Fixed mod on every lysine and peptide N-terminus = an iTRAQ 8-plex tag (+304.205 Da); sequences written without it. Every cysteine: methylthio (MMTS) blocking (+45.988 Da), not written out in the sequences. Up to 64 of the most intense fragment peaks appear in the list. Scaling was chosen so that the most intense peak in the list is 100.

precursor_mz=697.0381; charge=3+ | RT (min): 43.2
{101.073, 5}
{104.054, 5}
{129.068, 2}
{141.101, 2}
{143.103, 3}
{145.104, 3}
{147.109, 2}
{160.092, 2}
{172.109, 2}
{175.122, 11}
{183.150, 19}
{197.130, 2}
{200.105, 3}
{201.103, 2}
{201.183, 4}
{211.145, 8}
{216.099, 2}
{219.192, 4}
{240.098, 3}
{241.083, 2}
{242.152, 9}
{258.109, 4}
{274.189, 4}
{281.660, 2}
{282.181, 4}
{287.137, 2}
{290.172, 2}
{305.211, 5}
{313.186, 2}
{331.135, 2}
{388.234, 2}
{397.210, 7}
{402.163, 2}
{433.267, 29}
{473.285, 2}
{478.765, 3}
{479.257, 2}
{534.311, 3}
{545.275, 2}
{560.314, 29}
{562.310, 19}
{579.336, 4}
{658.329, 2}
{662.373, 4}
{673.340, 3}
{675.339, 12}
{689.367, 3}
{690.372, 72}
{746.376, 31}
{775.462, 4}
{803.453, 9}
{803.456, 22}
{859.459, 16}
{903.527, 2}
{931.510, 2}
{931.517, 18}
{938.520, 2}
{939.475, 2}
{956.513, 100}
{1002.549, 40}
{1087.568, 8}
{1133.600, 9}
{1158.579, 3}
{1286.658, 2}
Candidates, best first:
* QEQIQAMPLADSQAVR - 99%
Modified residues: only the fixed ones
Chemical formula: C81[13C]7H149N26[15N]O29S
Matched intensity: 86%
Bond coverage: 14 of 15
Neutral mass: 2088.092 Da
Residues the ladder does not order: Q13-A14
Explained peaks: {"y9": 956.513, "b3": 690.372, "b6": 1002.549, "y7": 746.376, "b1": 433.267, "y5": 560.314, "b4": 803.456, "b2": 562.310, "PL-CO internal": 183.150, "b5": 931.517, "y8": 859.459, "y6": 675.339, "y1": 175.122, "b7": 1133.600, "PL internal": 211.145, "y10": 1087.568, "PLAD internal": 397.210, "immonium M": 104.054, "intact tag": 305.211, "a4": 775.462, "a3": 662.373, "PLA internal": 282.181, "y2": 274.189, "EQ internal": 258.109, "EQ-H2O internal": 240.098, "y9++": 478.765, "b3-NH3": 673.340, "a2": 534.311, "y11": 1158.579, "y9-NH3": 939.475, "IQA internal": 313.186, "SQ internal": 216.099, "ADSQ internal": 402.163, "SQA internal": 287.137, "y4": 473.285, "y12": 1286.658, "y9-H2O": 938.520}

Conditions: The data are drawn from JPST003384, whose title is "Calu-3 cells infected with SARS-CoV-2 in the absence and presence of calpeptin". Origin (species): Homo sapiens. Sample details: strain: Calu-3; material: cells. Enzyme used for proteolysis: trypsin. Instrument | TripleTOF 5600.